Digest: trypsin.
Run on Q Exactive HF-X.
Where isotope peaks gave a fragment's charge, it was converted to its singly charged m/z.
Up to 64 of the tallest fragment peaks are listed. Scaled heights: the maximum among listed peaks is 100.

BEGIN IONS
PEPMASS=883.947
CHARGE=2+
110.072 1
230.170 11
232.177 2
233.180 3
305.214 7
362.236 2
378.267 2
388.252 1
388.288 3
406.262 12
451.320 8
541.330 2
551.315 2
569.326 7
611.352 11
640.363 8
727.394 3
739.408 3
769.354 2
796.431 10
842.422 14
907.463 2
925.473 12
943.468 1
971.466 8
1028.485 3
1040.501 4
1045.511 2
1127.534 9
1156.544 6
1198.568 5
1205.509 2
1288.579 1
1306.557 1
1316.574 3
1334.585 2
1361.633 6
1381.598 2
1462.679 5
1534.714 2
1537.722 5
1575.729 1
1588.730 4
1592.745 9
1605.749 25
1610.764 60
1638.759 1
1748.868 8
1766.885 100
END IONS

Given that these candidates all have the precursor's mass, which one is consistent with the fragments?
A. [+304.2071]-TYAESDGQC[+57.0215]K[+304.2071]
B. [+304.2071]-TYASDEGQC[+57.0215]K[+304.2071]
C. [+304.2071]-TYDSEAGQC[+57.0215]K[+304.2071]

The answer is B, [+304.2071]-TYASDEGQC[+57.0215]K[+304.2071].

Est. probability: 99%
Peak annotations: 1766.885 (prec), 842.422 (b5), 406.262 (b1), 925.473 (y5), 611.352 (y2), 796.431 (y4), 1127.534 (y7), 451.320 (y1), 640.363 (b3), 971.466 (b6), 569.326 (b2), 305.214 (tag ion), 1156.544 (b8), 1361.633 (y9), 1198.568 (y8), 1040.501 (y6), 727.394 (b4), 1316.574 (b9), 1028.485 (b7), 739.408 (y3), 378.267 (a1), 907.463 (y5-H2O), 541.330 (a2), 551.315 (b2-H2O), 1288.579 (a9), 943.468 (a6)